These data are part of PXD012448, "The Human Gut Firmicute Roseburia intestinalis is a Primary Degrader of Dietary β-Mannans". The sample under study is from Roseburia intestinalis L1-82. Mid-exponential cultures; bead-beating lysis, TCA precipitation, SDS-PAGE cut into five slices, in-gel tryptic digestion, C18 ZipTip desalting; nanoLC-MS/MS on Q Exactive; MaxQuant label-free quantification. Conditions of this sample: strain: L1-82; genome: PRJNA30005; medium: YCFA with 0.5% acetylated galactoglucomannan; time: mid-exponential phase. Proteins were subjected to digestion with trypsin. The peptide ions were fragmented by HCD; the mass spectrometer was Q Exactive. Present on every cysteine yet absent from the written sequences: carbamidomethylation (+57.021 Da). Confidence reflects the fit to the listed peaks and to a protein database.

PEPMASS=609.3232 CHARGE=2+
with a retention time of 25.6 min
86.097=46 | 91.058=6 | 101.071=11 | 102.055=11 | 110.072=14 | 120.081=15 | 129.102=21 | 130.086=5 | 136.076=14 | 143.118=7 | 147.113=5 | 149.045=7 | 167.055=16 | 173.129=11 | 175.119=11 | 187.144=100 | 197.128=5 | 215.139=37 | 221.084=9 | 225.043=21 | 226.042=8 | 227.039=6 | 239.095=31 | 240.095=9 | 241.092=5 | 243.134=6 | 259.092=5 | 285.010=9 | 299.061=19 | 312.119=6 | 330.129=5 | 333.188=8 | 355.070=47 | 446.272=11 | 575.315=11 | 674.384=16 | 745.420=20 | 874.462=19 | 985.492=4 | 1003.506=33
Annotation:
m/z 86.097: L/I immonium
m/z 102.055: E immonium
m/z 175.119: y1
m/z 187.144: a2
m/z 197.128: b2-H2O
m/z 215.139: b2
m/z 243.134: internal LE
m/z 259.092: internal EE
m/z 312.119: internal EEA-H2O
m/z 330.129: internal EEA
m/z 333.188: y3
m/z 446.272: y4
m/z 575.315: y5
m/z 674.384: y6
m/z 745.420: y7
m/z 874.462: y8
m/z 985.492: y9-H2O
m/z 1003.506: y9
Best candidate: TLEEAVEIGTR (0.99)
Modifications: none
Molecular formula: C51H88N14O20
Theoretical neutral mass: 1216.6299 Da
Mass error: +1.6 ppm
Cleavages seen: 8 of 10
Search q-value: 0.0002
Source protein: Kinase, PfkB family (psuK, C7G9R5)
Precursor neutral mass: 1216.632 Da
Residues whose order the peaks leave open: T1-L2, G9-T10